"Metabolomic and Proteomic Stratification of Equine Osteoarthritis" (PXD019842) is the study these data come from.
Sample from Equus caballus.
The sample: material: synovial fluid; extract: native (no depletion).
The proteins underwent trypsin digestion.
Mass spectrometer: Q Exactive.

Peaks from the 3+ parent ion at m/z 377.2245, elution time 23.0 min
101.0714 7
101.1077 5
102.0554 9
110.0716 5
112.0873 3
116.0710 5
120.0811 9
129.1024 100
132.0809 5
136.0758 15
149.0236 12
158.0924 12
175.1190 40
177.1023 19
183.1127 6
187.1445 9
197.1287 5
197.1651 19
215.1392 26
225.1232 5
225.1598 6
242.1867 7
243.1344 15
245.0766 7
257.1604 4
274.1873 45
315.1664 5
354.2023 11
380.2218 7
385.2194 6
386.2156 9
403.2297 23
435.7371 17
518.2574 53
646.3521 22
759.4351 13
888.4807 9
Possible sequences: {"KIELKDEVR": "99%"}
Modified residues: none; Precursor mass error: +1.2 ppm; Intensity explained: 61%; Species: Equus caballus; Precursor neutral mass: 1128.652 Da; Stretches of unproven order: K1-I2
Matched peaks: 101.11 is a1 | 102.06 is imm. E | 112.09 is imm. R-NH3 | 158.09 is y1-NH3 | 175.12 is y1 | 215.14 is internal IE-CO | 225.12 is internal IE-H2O | 225.16 is b2-NH3 | 242.19 is b2 | 243.13 is internal IE | 245.08 is internal DE | 257.16 is y2-NH3 | 274.19 is y2 | 315.17 is y5-NH3^2 | 354.20 is b3-NH3 | 380.22 is y6^2 | 385.22 is y3-H2O | 403.23 is y3 | 435.74 is y7-H2O^2 | 518.26 is y4 | 646.35 is y5 | 759.44 is y6 | 888.48 is y7